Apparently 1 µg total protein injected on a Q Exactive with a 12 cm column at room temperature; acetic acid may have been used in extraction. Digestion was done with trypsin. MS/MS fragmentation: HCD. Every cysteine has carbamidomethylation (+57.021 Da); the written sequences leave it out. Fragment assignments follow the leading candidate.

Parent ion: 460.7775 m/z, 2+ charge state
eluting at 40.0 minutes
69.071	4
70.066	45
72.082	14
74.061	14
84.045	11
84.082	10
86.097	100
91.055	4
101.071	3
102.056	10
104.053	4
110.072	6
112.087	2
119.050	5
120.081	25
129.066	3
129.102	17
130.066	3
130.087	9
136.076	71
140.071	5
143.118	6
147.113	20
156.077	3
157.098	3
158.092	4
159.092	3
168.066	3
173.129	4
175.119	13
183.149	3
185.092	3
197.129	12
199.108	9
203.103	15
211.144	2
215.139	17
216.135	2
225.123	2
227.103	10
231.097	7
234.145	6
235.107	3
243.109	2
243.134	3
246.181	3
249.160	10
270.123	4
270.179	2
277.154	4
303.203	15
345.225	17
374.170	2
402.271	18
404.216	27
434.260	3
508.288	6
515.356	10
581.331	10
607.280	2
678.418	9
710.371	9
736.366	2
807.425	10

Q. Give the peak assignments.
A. {"Imm-V": 72.082, "Imm-E-H2O": 84.045, "Imm-K-NH3": 84.082, "Imm-L/I": 86.097, "a_1": 102.056, "y_1-H2O": 129.102, "y_1-NH3": 130.087, "Imm-Y": 136.076, "y_1": 147.113, "int. VG": 157.098, "a_2": 215.139, "b_2-H2O": 225.123, "b_2": 243.134, "y_2": 246.181, "int. LY-CO": 249.160, "int. IVG": 270.179, "int. LY": 277.154, "y_3": 303.203, "y_4": 402.271, "y_5": 515.356, "y_6": 678.418}

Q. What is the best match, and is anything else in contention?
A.
1) ELYIVGVK, 0.99

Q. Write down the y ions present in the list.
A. y1, y2, y3, y4, y5 and y6.

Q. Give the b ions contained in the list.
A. b2.